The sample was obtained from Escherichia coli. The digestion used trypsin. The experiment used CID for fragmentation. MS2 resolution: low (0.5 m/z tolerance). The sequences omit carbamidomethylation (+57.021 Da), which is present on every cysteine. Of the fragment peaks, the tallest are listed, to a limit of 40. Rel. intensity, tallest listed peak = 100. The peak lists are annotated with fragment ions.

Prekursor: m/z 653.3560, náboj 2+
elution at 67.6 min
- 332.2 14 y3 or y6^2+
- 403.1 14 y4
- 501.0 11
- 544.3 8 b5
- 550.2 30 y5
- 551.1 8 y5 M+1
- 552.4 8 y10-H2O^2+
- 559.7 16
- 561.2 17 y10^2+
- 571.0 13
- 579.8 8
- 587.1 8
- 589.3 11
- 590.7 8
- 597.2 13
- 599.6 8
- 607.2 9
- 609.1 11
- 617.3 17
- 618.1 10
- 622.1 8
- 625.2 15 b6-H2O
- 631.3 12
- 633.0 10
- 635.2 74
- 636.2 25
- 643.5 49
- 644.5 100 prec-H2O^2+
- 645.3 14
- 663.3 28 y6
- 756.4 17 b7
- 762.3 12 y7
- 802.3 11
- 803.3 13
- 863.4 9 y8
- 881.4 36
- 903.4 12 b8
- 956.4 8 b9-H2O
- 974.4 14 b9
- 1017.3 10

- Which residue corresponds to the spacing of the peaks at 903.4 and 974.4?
  Taking the difference yields 71.0, in agreement with alanine (A), residue mass 71.0.

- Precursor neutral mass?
  1304.697 Da [(m/z − 1.00728) × 2].

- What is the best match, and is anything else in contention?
  ALEETVLFAGQK
Assignment confidence: confident

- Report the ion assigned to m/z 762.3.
  m/z: 762.3 | Ion: y7 | Description: the last 7 residues (VLFAGQK), charge 1+